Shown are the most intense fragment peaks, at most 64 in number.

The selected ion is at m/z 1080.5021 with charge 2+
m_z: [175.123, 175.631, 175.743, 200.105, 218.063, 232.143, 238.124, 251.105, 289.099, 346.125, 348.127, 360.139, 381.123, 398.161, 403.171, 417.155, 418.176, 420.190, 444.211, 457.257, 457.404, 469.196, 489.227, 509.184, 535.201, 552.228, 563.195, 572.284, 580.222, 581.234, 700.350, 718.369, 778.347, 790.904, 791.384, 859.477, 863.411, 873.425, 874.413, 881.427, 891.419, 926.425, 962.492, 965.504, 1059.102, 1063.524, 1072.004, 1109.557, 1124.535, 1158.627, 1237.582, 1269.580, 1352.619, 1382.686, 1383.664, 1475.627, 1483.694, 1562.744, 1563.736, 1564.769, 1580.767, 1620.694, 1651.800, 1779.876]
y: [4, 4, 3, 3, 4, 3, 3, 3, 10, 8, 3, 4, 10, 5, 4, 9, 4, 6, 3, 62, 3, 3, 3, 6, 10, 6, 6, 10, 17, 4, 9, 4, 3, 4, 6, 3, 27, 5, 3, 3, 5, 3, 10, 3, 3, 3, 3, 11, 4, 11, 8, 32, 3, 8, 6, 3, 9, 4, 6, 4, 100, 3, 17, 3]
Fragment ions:
175.123  y1
200.105  internal QA
218.063  internal GC(+57.02)
232.143  y2
289.099  internal C(+57.02)Q
360.139  internal C(+57.02)QA
381.123  b3
457.257  y4
509.184  b4
552.228  a5
563.195  b5-NH3
572.284  y5
580.222  b5
700.350  y6
718.369  internal PTIC(+57.02)FV
863.411  y7
881.427  y15-H2O++
891.419  b8
962.492  y8
1109.557  y9
1269.580  y10
1382.686  y11
1483.694  y12
1562.744  y13-H2O
1563.736  y13-NH3
1580.767  y13
1651.800  y14
1779.876  y15
Sequence: YGC(+57.02)QAPTIC(+57.02)FVYQDPQGR
Estimated confidence: 99%
Modified residues: carbamidomethylation on C3 and carbamidomethylation on C9
Formula: C94H138N26O29S2
Explained intensity: 71%
Backbone bonds with an ion: 14 of 17
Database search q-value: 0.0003
Organism: Homo sapiens
Neutral mass: 2158.990 Da
Stretches of unproven order: Y1-C3, P15-Q16

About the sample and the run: Taxon: Homo sapiens. Conditions of this sample: strain: HK-2; material: cells. Protease: trypsin. These are HCD spectra acquired on Q Exactive.